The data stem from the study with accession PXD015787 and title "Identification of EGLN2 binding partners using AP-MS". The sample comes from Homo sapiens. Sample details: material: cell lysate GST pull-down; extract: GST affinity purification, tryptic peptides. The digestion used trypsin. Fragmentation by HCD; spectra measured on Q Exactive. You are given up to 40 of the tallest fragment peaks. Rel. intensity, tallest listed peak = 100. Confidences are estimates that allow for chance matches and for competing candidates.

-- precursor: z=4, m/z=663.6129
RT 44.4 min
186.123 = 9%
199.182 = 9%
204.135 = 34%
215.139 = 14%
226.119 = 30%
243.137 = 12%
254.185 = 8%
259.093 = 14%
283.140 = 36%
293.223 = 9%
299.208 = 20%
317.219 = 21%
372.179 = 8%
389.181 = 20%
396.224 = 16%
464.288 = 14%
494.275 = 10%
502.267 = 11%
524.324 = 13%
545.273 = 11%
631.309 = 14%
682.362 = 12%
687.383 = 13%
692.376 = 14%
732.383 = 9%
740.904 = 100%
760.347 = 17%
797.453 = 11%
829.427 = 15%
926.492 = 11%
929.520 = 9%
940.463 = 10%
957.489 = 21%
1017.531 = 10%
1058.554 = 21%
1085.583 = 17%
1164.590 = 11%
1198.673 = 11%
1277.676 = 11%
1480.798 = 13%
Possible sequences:
  [Carbamidomethyl]-LKPQYLEELPGQLKQFSMFLGK | tentative
  LK[Carbamidomethyl]PQYLEELPGQLKQFSMFLGK | doubtful
These differ only in where the modification sits.
Measured neutral mass: 2650.422 Da
Peaks accounted for (top candidate): 740.904 = y13^2, 283.140 = internal PGQ, 204.135 = y2, 226.119 = internal PQ, 317.219 = y3, 1058.554 = b8, 957.489 = y8, 389.181 = internal PQY, 299.208 = b2, 1085.583 = y9, 396.224 = internal LPGQ, 829.427 = y7, 215.139 = internal LE-28, 692.376 = y12^2, 259.093 = internal EE, 464.288 = y4, 631.309 = internal PQYLE, 687.383 = b5, 1480.798 = y13, 524.324 = b4, 243.137 = internal LE, 682.362 = y6, 926.492 = y16^2, 797.453 = y14^2, 502.267 = internal PQYL, 1198.673 = y10, 494.275 = y13^3, 940.463 = y8-17, 186.123 = y2-18, 929.520 = b7, 732.383 = y13-17^2, 372.179 = internal LEE